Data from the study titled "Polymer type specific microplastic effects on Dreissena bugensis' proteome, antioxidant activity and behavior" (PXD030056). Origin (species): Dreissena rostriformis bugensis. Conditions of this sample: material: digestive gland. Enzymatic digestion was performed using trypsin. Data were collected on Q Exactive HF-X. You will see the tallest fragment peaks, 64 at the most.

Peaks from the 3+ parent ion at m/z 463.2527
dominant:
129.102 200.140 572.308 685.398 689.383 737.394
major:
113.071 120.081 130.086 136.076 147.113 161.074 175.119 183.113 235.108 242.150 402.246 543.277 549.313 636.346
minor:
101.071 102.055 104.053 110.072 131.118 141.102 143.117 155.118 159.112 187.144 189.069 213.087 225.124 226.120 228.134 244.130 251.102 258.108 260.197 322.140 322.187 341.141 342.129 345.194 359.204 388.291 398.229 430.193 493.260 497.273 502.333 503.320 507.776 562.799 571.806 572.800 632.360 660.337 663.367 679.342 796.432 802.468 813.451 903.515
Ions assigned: 147.11 is y1 +K, 260.20 is y2 +I, 388.29 is y3 +K, 503.32 is y4 +D, 632.36 is y5 +E, 689.38 is y6 +G, 345.19 is y6++, 802.47 is y7 +L, 903.52 is y8 +T, 228.13 is b2 +NL, 129.10 is y1-H2O, 130.09 is y1-NH3, 507.78 is y9-H2O++, 571.81 is y10-H2O++, 200.14 is a2, 430.19 is internal GEDK, 101.07 is immonium Q, 102.06 is immonium E
Proposed sequence: NLQETLGEDKIK
Estimated probability: 99%
PTMs: none
Elemental formula: C59H102N16O22
Monoisotopic mass: 1386.7355 Da
Error: +0.6 ppm
Bond coverage: 9 of 11
Neutral mass: 1386.736 Da
Order not shown by the fragments: N1-L2, Q3-E4
Likely co-fragmented peptide: GMTSFGAVR, charge 2, m/z 463.23; its peaks: 175.12 is y1, 189.07 is b2, 402.25 is y4, 549.31 is y5, 636.35 is y6, 737.39 is y7